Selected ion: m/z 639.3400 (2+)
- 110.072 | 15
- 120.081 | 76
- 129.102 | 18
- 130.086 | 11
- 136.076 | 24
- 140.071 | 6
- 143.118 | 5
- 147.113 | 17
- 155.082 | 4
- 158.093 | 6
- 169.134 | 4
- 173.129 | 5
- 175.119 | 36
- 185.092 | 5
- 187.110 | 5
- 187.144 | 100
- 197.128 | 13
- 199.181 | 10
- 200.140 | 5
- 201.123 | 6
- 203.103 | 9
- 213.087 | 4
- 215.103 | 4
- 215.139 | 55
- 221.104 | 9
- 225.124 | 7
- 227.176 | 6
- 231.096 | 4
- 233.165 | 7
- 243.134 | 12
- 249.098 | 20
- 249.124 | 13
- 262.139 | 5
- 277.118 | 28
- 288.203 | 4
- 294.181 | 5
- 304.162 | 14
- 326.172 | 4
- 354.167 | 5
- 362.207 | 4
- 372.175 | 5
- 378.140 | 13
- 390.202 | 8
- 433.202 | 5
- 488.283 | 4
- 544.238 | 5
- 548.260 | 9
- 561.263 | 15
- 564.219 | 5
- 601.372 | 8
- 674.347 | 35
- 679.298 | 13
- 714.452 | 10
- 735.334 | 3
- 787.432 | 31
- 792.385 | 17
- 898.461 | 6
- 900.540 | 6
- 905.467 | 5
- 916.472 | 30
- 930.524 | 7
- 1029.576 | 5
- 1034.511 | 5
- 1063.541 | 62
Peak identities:
187.144	a2
120.081	F immonium
1063.541	y8
215.139	b2
175.119	y1
674.347	y5
787.432	y6
916.472	y7
277.118	internal FE
561.263	y4
304.162	y2
197.128	b2-18
249.124	internal FE-28
243.134	internal EI
199.181	internal IL-28
390.202	internal LFE
225.124	internal EI-18
227.176	internal IL
158.093	y1-17
898.461	y7-18
433.202	y3
544.238	y4-17
362.207	b3
Best hit: TLFEILQEER
How sure: 0.99
Molecular formula: C57H92N14O19
Theoretical neutral mass: 1276.6663 Da
Precursor error: -0.7 ppm
Specificity: one end was not made by the enzyme
Residues whose order the peaks leave open: T1-L2

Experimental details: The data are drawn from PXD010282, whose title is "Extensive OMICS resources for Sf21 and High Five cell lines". Organisms in this study: Spodoptera frugiperda and Trichoplusia ni. Conditions of this sample: strain: Sf21; material: cells; extract: tryptic peptides, high pH reversed-phase prefractionated; method: MaxQuant Andromeda peak list, HCD FTMS. Peptides were generated by digestion with trypsin. Fragments with a clear isotope pattern were recalculated as singly charged ions.